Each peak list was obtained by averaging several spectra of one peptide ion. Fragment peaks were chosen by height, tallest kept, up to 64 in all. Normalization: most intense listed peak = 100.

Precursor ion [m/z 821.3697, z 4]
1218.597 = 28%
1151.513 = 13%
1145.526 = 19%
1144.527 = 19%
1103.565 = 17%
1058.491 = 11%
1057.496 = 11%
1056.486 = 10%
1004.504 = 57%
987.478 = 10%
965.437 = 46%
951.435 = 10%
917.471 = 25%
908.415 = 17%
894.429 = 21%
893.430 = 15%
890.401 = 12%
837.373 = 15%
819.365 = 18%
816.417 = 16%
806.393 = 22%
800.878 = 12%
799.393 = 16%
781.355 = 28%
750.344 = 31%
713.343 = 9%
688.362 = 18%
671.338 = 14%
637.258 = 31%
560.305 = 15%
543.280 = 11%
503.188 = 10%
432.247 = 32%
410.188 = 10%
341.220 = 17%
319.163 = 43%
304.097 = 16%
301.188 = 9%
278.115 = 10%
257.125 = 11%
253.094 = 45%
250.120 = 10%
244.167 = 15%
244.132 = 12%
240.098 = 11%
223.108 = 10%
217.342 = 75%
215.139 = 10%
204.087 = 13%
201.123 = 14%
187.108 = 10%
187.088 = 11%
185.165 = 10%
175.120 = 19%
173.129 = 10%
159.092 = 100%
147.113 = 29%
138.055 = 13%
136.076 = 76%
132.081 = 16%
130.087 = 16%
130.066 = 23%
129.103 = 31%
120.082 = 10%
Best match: DHPGTEISAGWGSNSYQNYDVSTQQQLGDK - high
Chemical formula: C139H204N40O53 | Bond coverage: 19 of 29
Peak identities: y(1)-18 (129.103), y(1)-17 (130.087), imm. Y (136.076), y(1) (147.113), imm. W (159.092), int. IS-28 (173.129), int. VS (187.108), int. IS (201.123), b(4)^2+ (204.087), y(2)-18 (244.132), int. NY-28 (250.120), b(2) (253.094), int. QQ (257.125), int. NY (278.115), y(3) (319.163), b(8)-18^2+ (410.188), y(4) (432.247), y(5)-17 (543.280), y(5) (560.305), b(6) (637.258), y(6)-17 (671.338), y(6) (688.362), b(7) (750.344), y(7)-17 (799.393), y(7) (816.417), b(8)-18 (819.365), b(8) (837.373), b(9)-18 (890.401), b(9) (908.415), y(8) (917.471), b(10) (965.437), y(9)-17 (987.478), y(9) (1004.504), y(29)^3+ (1056.486), y(10) (1103.565), b(11) (1151.513), y(11) (1218.597)

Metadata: Species sampled: Escherichia coli. The fragments were produced by HCD.